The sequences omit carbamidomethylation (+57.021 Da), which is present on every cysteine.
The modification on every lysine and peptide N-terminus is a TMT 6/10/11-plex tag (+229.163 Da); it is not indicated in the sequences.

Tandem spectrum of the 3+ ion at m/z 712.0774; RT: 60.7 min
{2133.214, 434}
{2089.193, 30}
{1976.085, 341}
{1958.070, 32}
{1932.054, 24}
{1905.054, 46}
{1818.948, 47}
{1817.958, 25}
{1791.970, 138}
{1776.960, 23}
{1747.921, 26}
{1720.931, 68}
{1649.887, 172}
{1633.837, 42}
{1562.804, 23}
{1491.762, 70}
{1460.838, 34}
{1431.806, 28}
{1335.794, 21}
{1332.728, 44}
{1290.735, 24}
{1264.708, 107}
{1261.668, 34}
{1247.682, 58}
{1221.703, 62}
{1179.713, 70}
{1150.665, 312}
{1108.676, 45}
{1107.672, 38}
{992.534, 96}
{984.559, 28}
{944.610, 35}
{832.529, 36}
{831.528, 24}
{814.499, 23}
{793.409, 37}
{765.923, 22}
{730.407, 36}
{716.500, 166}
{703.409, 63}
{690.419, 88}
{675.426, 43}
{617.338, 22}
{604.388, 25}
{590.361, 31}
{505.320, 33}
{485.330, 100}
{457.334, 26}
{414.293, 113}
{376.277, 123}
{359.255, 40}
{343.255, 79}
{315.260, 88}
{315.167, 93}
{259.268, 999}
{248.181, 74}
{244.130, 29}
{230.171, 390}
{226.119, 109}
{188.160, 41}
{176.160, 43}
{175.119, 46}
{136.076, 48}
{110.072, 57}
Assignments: no assignments
Suggested sequence: unassigned
Precursor neutral mass: 2133.210 Da

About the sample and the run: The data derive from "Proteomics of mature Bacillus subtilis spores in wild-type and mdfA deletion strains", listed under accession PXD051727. The sample analysed here came from Bacillus subtilis PY79. Experimental condition: strain: PY79; material: mature spores; extract: high pH reversed-phase peptide fraction; fraction: 4. The peptides come from proteins digested with trypsin. Note that the instrument was Orbitrap Fusion.